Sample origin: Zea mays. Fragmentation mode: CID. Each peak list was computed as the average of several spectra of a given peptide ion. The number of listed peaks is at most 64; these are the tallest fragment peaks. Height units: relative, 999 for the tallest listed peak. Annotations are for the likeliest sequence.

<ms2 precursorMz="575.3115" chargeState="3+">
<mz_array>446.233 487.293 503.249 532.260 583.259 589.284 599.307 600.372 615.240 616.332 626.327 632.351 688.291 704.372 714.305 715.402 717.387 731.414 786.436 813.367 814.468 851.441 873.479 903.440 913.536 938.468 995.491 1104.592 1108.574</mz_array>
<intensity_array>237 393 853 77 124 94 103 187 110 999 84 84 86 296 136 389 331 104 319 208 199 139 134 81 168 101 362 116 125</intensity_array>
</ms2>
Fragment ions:
446.233: y4
503.249: y5
616.332: y6
786.436: y8
873.479: y9
704.372: b6
851.441: b7
938.468: b8
995.491: b9
1108.574: b10
599.307: y6-NH3
589.284: internal PLSFSG
Putative peptide: FMKPLSFSGILGGNQK 90%
Modifications: none; Backbone bonds with an ion: 7 of 15